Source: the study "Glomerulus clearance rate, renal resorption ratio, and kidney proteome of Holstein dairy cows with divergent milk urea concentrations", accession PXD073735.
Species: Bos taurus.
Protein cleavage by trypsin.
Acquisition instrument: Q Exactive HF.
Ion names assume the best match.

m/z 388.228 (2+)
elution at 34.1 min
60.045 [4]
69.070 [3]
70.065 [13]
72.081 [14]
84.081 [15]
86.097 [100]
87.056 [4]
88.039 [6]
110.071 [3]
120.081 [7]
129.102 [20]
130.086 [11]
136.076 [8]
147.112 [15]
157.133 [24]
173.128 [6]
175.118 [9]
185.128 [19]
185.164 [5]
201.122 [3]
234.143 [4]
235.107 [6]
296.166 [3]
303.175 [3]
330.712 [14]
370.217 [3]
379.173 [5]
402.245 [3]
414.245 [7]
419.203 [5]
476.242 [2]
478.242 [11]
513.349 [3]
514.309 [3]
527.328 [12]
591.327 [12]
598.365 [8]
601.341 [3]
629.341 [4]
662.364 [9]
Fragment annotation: y1 (175.118), y3 (379.173), y4 (478.242), y5 (591.327), y5^2 (296.166), y6 (662.364), b2 (185.128), b6 (601.341), y4-64 (414.245), y5-64 (527.328), y6-64 (598.365), a2 (157.133), imm(V) (72.081), imm(L/I) (86.097)
Hits:
1. IAIVM[+15.9949]GR (99%)
Modifications: oxidation on M5; Theoretical neutral mass: 774.4422 Da; Explained intensity: 58%; Source protein: Acyl-CoA dehydrogenase family member 11 (ACAD11, Q0P5G8); Precursor neutral mass: 774.441 Da